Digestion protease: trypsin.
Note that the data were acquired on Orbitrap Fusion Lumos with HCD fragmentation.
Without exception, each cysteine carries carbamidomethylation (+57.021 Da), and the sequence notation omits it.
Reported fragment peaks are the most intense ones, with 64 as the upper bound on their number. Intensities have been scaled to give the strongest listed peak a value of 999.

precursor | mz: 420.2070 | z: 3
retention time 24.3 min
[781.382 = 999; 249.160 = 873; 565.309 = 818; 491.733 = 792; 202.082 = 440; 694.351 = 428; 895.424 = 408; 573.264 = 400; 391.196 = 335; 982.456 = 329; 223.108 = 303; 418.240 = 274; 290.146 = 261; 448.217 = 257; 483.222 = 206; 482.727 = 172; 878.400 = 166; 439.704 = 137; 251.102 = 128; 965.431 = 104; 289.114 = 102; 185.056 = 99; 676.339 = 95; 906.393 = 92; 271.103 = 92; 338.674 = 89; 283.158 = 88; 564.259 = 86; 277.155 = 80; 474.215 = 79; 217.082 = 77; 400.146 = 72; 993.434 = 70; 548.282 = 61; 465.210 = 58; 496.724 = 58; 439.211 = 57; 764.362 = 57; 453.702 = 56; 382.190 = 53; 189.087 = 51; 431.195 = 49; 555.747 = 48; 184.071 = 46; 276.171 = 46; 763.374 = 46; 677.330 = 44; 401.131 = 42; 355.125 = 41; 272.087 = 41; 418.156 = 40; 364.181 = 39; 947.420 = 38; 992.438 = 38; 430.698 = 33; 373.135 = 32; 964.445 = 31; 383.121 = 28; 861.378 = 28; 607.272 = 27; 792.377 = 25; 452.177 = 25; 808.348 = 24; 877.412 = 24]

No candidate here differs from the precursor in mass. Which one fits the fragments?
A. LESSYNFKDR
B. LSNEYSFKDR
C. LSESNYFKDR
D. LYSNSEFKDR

D, i.e. LYSNSEFKDR.

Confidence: 99%
Fragment matches:
m/z 184.071: int(SN-H2O)
m/z 189.087: int(SE-CO)
m/z 202.082: int(SN)
m/z 217.082: int(SE)
m/z 223.108: int(YS-CO)
m/z 249.160: a2
m/z 251.102: int(YS)
m/z 271.103: int(SNS-H2O)
m/z 276.171: int(FK)
m/z 277.155: b2
m/z 283.158: y4²⁺
m/z 289.114: int(SNS)
m/z 290.146: y2
m/z 338.674: y5-H2O²⁺
m/z 382.190: y6-H2O²⁺
m/z 391.196: y6²⁺
m/z 418.156: int(SNSE)
m/z 418.240: y3
m/z 439.211: y7-H2O²⁺
m/z 439.704: y7-NH3²⁺
m/z 448.217: y7²⁺
m/z 452.177: int(YSNS)
m/z 482.727: y8-H2O²⁺
m/z 483.222: y8-NH3²⁺
m/z 491.733: y8²⁺
m/z 548.282: y4-NH3
m/z 564.259: y9-H2O²⁺
m/z 565.309: y4
m/z 573.264: y9²⁺
m/z 676.339: y5-H2O
m/z 677.330: y5-NH3
m/z 694.351: y5
m/z 763.374: y6-H2O
m/z 764.362: y6-NH3
m/z 781.382: y6
m/z 877.412: y7-H2O
m/z 878.400: y7-NH3
m/z 895.424: y7
m/z 964.445: y8-H2O
m/z 965.431: y8-NH3
m/z 982.456: y8